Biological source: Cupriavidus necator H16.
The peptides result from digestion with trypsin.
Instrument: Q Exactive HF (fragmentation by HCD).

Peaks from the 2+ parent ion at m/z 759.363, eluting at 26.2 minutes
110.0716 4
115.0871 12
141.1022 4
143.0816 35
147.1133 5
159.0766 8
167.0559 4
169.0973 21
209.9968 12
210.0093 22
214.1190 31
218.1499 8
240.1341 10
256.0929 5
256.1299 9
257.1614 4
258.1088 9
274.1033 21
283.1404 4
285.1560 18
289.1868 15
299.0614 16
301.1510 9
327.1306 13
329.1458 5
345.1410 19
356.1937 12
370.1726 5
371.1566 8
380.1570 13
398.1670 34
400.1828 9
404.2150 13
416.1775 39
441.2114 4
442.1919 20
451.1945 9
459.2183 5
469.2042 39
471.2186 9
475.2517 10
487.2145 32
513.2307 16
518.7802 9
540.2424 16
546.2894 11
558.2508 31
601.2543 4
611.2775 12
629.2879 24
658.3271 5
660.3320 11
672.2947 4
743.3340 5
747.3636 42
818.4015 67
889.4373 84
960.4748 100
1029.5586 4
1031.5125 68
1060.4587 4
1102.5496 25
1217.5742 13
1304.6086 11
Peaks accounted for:
a2 115.0871
b2 143.0816
y1 147.1133
int AS 159.0766
b3 214.1190
y2 218.1499
int ASD-H2O 256.0929
int DAA 258.1088
int ASD 274.1033
b4-H2O 283.1404
int AAAA 285.1560
y3 289.1868
b4 301.1510
int DAAA 329.1458
int AASD 345.1410
b5-H2O 398.1670
y4 404.2150
b5 416.1775
a6 459.2183
b6-H2O 469.2042
y5 475.2517
b6 487.2145
b7-H2O 540.2424
y6 546.2894
b7 558.2508
b8-H2O 611.2775
b8 629.2879
y7 660.3320
y8 747.3636
y9 818.4015
y10 889.4373
y11 960.4748
y12 1031.5125
y13 1102.5496
y14 1217.5742
y15 1304.6086
Peptide matches: {"AAASDAAAAASNAADAAK": "secure"}
PTMs: none; Elemental formula: C60H100N20O26; Matched intensity: 78%; From protein: LIPOPROTEIN (H16_A3341, Q0K6G1); Organism: Cupriavidus necator; Measured neutral mass: 1516.711 Da